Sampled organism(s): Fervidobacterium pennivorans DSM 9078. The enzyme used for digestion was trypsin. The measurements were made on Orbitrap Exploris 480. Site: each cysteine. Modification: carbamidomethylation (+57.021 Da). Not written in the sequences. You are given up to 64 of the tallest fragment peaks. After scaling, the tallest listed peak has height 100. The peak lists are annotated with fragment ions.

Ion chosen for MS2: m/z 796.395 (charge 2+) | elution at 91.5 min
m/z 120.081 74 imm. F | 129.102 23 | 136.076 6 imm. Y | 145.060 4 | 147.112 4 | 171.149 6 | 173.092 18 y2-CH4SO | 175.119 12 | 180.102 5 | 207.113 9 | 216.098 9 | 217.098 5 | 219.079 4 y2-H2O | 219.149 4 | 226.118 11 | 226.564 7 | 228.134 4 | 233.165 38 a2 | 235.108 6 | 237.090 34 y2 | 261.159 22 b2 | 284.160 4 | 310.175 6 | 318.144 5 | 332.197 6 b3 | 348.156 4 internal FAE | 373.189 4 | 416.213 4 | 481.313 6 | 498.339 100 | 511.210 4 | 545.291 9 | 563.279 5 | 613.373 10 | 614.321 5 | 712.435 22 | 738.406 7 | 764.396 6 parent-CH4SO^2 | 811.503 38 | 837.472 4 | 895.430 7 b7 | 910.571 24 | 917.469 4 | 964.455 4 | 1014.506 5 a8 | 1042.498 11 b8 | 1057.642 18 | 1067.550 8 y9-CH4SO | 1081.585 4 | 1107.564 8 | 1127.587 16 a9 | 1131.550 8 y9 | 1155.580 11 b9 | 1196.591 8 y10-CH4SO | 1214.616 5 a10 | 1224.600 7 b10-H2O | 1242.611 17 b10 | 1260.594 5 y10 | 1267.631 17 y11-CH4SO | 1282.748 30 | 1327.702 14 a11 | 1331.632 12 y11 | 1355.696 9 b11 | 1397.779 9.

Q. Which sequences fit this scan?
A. LFAEYDRFISLM(+15.99)A
Certainty: almost certain
Runners-up: none close
Probably co-isolated: FSTNLSTLKDPQFVVVDPLLR, charge 3, m/z 797.11; its peaks: y1 175.119, b2 235.108, y4 498.339, b5 563.279, y6 712.435, y7 811.503, y8 910.571, y9 1057.642, b10 1107.564, y11 1282.748, y12 1397.779